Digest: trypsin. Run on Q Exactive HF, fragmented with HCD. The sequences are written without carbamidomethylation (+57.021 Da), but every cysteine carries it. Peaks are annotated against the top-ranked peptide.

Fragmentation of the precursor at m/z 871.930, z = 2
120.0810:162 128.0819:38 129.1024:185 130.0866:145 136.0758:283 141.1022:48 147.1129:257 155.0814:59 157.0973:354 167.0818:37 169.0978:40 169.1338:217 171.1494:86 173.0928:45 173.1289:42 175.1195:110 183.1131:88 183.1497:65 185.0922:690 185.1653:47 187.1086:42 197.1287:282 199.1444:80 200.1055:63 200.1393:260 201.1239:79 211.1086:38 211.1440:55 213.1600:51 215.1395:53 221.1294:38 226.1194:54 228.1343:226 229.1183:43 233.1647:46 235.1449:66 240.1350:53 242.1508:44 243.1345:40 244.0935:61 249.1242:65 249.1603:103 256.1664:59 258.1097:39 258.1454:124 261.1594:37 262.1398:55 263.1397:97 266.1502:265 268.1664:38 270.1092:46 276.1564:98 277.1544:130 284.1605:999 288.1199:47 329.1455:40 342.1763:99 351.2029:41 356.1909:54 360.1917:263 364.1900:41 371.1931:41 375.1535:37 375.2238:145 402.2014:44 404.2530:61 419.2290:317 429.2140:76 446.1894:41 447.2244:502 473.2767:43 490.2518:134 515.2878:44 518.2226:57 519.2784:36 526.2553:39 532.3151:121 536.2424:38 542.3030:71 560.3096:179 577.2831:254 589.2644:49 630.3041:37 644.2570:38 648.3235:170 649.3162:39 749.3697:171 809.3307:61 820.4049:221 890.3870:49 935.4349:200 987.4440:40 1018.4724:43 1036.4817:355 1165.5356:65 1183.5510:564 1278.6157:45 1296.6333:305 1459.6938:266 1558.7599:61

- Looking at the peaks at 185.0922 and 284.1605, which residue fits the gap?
  The two peaks differ by 99.0683; this matches valine (V), residue mass 99.0684.

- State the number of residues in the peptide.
  16 amino acid residues.

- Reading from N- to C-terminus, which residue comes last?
  Lysine (K).

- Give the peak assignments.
  120.0810: immonium F
129.1024: y1-H2O
130.0866: y1-NH3
136.0758: immonium Y
147.1129: y1
155.0814: int(AT-H2O)
157.0973: a2
167.0818: b2-H2O
169.1338: int(PV-CO)
173.0928: int(AT)
185.0922: b2
197.1287: int(PV)
201.1239: int(VE-CO)
211.1086: int(VE-H2O)
221.1294: int(FT-CO)
229.1183: int(VE)
233.1647: int(LF-CO)
235.1449: int(VY-CO)
249.1242: int(FT)
249.1603: int(YL-CO)
256.1664: a3
258.1454: y2-H2O
261.1594: int(LF)
263.1397: int(VY)
266.1502: b3-H2O
270.1092: int(TDA-H2O)
276.1564: y2
277.1544: int(YL)
284.1605: b3
288.1199: int(TDA)
360.1917: int(PVY)
375.1535: int(TASD)
375.2238: y3
419.2290: a4
429.2140: b4-H2O
447.2244: b4
473.2767: int(PVYL)
490.2518: y4
532.3151: a5
542.3030: b5-H2O
560.3096: b5
577.2831: y5
630.3041: y6-H2O
648.3235: y6
749.3697: y7
820.4049: y8
935.4349: y9
1018.4724: y10-H2O
1036.4817: y10
1165.5356: y11-H2O
1183.5510: y11
1278.6157: y12-H2O
1296.6333: y12
1459.6938: y13
1558.7599: y14

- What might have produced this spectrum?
  SPVYLFTDATASDVEK
Confidence in the match: 99%
Could also be: none

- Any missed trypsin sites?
  None present.

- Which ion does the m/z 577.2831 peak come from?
  The signal at m/z 577.2831 is annotated y5: the last 5 residues (SDVEK), charge 1+.

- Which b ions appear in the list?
  b2, b3, b4 and b5.

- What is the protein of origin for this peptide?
  C-type LECtin (hrg-11.3, G5ECR0, Caenorhabditis elegans), residues 482 to 497.